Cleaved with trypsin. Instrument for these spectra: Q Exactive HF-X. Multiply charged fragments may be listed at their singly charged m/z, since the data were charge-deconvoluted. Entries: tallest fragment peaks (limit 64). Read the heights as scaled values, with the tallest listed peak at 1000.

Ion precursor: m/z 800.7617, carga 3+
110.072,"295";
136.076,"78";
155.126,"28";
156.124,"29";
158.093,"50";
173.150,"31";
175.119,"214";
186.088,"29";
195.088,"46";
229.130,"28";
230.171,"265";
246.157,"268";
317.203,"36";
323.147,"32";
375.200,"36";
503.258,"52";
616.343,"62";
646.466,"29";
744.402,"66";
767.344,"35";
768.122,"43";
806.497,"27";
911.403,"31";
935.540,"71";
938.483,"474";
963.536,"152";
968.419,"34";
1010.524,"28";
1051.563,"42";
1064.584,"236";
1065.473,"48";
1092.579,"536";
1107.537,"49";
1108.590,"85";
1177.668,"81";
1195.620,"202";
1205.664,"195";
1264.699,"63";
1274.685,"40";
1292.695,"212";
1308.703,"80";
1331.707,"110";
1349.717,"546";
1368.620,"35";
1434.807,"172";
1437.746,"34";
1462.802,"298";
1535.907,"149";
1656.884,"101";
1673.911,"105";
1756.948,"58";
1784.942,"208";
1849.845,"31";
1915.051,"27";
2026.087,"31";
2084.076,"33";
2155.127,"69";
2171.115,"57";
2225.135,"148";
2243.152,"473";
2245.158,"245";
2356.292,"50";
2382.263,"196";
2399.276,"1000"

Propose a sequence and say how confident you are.
1. (tmt)-SK(tmt)C(cam)EELSGLHGQLQEAR (99%)

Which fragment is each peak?
110.072 [immonium H], 158.093 [y1-NH3+], 175.119 [y1+], 186.088 [int(GQ)], 195.088 [int(HG)], 229.130 [y2-NH3+], 230.171 [cleaved tag], 246.157 [y2+], 317.203 [b1+], 323.147 [int(HGQ)], 375.200 [y3+], 503.258 [y4+], 616.343 [y5+], 646.466 [a2+], 744.402 [y6+], 806.497 [a3+], 935.540 [a4+], 938.483 [y8+], 963.536 [b4+], 1051.563 [y9+], 1064.584 [a5+], 1092.579 [b5+], 1108.590 [y10+], 1177.668 [a6+], 1195.620 [y11+], 1205.664 [b6+], 1264.699 [a7+], 1274.685 [b7-H2O+], 1292.695 [b7+], 1308.703 [y12+], 1331.707 [b8-H2O+], 1349.717 [b8+], 1434.807 [a9+], 1437.746 [y13+], 1462.802 [b9+], 1656.884 [b11+], 1756.948 [a12+], 1784.942 [b12+], 2026.087 [b14+], 2084.076 [y16+], 2155.127 [b15+]

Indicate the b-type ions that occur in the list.
b1, b4, b5, b6, b7, b8, b9, b11, b12, b14 and b15.

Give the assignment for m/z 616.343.
m/z 616.343, ion y5+, the last 5 residues (LQEAR), charge 1+.

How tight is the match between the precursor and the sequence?
From the calculated m/z, 800.7617, an error of 0.0 ppm follows.